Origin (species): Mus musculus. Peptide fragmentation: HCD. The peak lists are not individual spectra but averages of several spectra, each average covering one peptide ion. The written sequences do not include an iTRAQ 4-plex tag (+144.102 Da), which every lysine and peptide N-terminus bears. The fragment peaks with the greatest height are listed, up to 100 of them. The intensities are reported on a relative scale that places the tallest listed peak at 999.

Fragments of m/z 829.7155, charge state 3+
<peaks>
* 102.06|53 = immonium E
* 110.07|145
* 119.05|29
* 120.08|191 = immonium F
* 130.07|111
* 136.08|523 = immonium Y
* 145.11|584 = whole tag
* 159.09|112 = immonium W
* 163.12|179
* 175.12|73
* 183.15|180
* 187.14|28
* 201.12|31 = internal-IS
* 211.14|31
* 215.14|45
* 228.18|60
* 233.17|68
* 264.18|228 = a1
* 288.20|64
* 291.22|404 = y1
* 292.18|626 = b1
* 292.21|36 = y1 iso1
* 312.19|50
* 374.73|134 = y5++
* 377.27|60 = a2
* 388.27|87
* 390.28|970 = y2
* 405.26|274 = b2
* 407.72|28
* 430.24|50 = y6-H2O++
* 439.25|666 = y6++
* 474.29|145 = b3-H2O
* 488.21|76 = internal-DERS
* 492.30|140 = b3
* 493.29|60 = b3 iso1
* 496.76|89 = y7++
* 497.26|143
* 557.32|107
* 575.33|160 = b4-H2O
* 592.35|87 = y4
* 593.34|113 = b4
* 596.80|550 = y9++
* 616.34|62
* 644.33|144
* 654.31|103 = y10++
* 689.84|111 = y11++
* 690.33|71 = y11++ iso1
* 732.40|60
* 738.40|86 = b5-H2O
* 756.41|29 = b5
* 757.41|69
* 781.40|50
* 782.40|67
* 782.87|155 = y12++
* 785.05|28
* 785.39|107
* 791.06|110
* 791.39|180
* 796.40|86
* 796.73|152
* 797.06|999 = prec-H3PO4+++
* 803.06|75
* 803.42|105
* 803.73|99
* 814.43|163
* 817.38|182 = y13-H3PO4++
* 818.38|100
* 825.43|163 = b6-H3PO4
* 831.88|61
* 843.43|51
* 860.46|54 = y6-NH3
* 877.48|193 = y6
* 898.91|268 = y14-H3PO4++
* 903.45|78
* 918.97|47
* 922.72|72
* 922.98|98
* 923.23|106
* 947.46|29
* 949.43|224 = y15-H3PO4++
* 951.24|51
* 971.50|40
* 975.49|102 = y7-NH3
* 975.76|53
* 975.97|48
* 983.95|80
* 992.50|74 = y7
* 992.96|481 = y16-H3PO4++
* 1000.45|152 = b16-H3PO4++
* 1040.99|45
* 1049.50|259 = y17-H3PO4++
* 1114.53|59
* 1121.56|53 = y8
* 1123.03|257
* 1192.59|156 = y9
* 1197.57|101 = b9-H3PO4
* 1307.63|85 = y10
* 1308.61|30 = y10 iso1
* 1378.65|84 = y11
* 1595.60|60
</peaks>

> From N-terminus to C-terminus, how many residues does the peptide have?
Number of residues: 18.

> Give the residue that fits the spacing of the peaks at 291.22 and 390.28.
For a gap of 99.06, the match is valine (V), with residue mass 99.07.

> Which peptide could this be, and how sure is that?
- FISTYS(+79.97)WADAEDERSDVK (prob. 99%)

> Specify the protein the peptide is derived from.
Inositol 1,4,5-triphosphate receptor associated 2 (Irag2, Q60664), residues 406 to 423.

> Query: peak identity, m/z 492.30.
m/z 492.30, ion b3, the first 3 residues (FIS), charge 1+.